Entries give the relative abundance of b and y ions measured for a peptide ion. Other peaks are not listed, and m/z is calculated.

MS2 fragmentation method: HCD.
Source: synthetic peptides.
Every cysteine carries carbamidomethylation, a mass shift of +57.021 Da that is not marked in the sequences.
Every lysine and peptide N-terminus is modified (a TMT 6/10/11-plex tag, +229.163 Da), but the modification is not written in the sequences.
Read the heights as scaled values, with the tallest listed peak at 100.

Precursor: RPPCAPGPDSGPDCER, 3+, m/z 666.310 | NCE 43
175.1190: 100 <y1>
193.6393: 4 <b1(2+)>
242.1657: 7 <b2(2+)>
290.6920: 21 <b3(2+)>
304.1616: 12 <y2>
338.6396: 4 <y5(2+)>
370.7074: 27 <b4(2+)>
386.2713: 48 <b1>
406.2260: 12 <b5(2+)>
454.7523: 10 <b6(2+)>
464.1922: 100 <y3>
468.1798: 1 <y8(2+)>
483.2631: 33 <b7(2+)>
516.7062: 2 <y9(2+)>
531.7894: 2 <b8(2+)>
579.2191: 10 <y4>
580.3768: 7 <b3>
589.3029: 37 <b9(2+)>
593.7433: 1 <y11(2+)>
632.8189: 7 <b10(2+)>
661.3297: 8 <b11(2+)>
676.2719: 17 <y5>
733.2933: 22 <y6>
740.4075: 9 <b4>
806.3300: 2 <y15(2+)>
811.4446: 8 <b5>
820.3254: 74 <y7>
908.4974: 1 <b6>
935.3524: 17 <y8>
965.5189: 6 <b7>
1032.4052: 8 <y9>
1089.4265: 16 <y10>
1177.5985: 4 <b9>
1186.4794: 12 <y11>
1257.5165: 2 <y12>
1321.6520: 1 <b11>

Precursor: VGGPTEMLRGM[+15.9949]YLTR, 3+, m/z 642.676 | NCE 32
175.1190: 100 <y1>
276.1666: 7 <y2>
329.2386: 26 <b1>
386.2601: 7 <b2>
389.2507: 5 <y3>
443.2816: 20 <b3>
513.2817: 3 <y8(2+)>
552.3140: 15 <y4>
578.8019: 28 <y9(2+)>
585.8287: 28 <b9(2+)>
641.3820: 16 <b5>
687.8572: 16 <b11(2+)>
756.3709: 22 <y6>
769.3889: 26 <b12(2+)>
770.4246: 69 <b6>
770.8842: 3 <y13(2+)>
799.3949: 27 <y14(2+)>
825.9309: 23 <b13(2+)>
876.4547: 31 <b14(2+)>
901.4651: 23 <b7>
1014.5491: 5 <b8>

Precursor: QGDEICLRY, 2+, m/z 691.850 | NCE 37
182.0812: 4 <y1>
338.1823: 7 <y2>
358.2288: 23 <b1>
415.2502: 7 <b2>
451.2664: 8 <y3>
530.2772: 66 <b3>
601.3135: 12 <b8(2+)>
611.2970: 8 <y4>
659.3198: 100 <b4>
724.3810: 23 <y5>
772.4039: 52 <b5>
853.4236: 57 <y6>
932.4345: 36 <b6>
968.4506: 6 <y7>
1025.4720: 30 <y8>
1045.5186: 14 <b7>

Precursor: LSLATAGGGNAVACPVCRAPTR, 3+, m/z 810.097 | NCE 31
343.2543: 33 <b1>
907.9410: 33 <y18(2+)>
943.4596: 67 <y19(2+)>
1043.5177: 100 <y21(2+)>

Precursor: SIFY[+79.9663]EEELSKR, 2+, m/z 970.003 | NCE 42
175.1190: 39 <y1>
317.2022: 100 <b1>
430.2863: 55 <b2>
495.7927: 4 <y6(2+)>
532.3768: 10 <y2>
577.3547: 32 <b3>
619.4089: 14 <y3>
732.4929: 19 <y4>
820.3844: 7 <b4>
861.5355: 11 <y5>
949.4269: 11 <b5>
990.5781: 12 <y6>
1078.4696: 9 <b6>
1119.6207: 11 <y7>
1207.5122: 8 <b7>
1509.7188: 5 <y9>

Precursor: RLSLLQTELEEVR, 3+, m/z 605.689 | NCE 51
175.1190: 100 <y1>
193.6393: 30 <b1(2+)>
274.1874: 79 <y2>
293.6974: 32 <b3(2+)>
350.2394: 14 <b4(2+)>
386.2713: 19 <b1>
403.2299: 18 <y3>
406.7814: 7 <b5(2+)>
470.8107: 30 <b6(2+)>
521.3345: 13 <b7(2+)>
532.2725: 17 <y4>
585.8558: 13 <b8(2+)>
586.3874: 23 <b3>
645.3566: 25 <y5>
699.4715: 31 <b4>
774.3992: 15 <y6>
812.5555: 23 <b5>
875.4469: 15 <y7>
1170.7043: 6 <b8>

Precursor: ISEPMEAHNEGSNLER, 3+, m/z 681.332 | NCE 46
175.1190: 40 <y1>
304.1616: 4 <y2>
343.2543: 30 <b1>
417.2456: 4 <y3>
430.2863: 30 <b2>
559.3289: 100 <b3>
618.3206: 3 <y5>
656.3817: 19 <b4>
787.4221: 23 <b5>
804.3846: 9 <y7>
916.4647: 23 <b6>
918.4276: 19 <y8>
987.5018: 8 <b7>
1055.4865: 3 <y9>
1126.5236: 3 <y10>
1255.5662: 1 <y11>

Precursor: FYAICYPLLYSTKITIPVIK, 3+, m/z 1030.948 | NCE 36
376.2757: 43 <y1>
377.2386: 26 <b1>
489.3598: 19 <y2>
540.3019: 27 <b2>
588.4282: 2 <y3>
611.3391: 40 <b3>
685.4810: 100 <y4>
724.4232: 30 <b4>
736.0048: 8 <y9(2+)>
779.5208: 8 <y10(2+)>
798.5651: 11 <y5>
861.0525: 9 <y11(2+)>
884.4538: 34 <b5>
899.6127: 20 <y6>
917.5945: 5 <y12(2+)>
1012.6968: 14 <y7>
1022.6630: 26 <y14(2+)>
1040.0731: 18 <b13(2+)>
1047.5171: 34 <b6>
1096.6151: 15 <b14(2+)>
1104.1946: 7 <y15(2+)>
1147.1389: 23 <b15(2+)>
1184.2100: 14 <y16(2+)>
1203.6810: 18 <b16(2+)>
1240.7520: 5 <y17(2+)>
1257.6539: 11 <b8>
1276.2705: 5 <y18(2+)>
1301.7416: 5 <b18(2+)>
1357.8021: 3 <y19(2+)>
1358.2836: 5 <b19(2+)>
1370.7380: 8 <b9>
1533.8013: 3 <b10>
1558.0344: 5 <y10>

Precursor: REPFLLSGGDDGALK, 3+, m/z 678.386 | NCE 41
193.6393: 3 <b1(2+)>
258.1606: 10 <b2(2+)>
306.6870: 6 <b3(2+)>
366.7263: 11 <y5(2+)>
376.2757: 100 <y1>
380.2212: 43 <b4(2+)>
386.2713: 18 <b1>
436.7632: 63 <b5(2+)>
489.3598: 83 <y2>
493.3052: 34 <b6(2+)>
515.3139: 14 <b2>
536.8213: 13 <b7(2+)>
560.3969: 23 <y3>
565.3320: 9 <b8(2+)>
593.8427: 11 <b9(2+)>
612.3667: 2 <b3>
617.4184: 76 <y4>
651.3562: 31 <b10(2+)>
708.8697: 42 <b11(2+)>
732.4453: 32 <y5>
737.3804: 27 <b12(2+)>
759.4351: 31 <b4>
772.8990: 10 <b13(2+)>
847.4723: 11 <y6>
872.5192: 34 <b5>
904.4937: 10 <y7>
961.5152: 24 <y8>
985.6032: 9 <b6>
1048.5472: 32 <y9>
1072.6353: 2 <b7>
1161.6312: 8 <y10>
1186.6782: 2 <b9>
1301.7051: 6 <b10>
1416.7321: 7 <b11>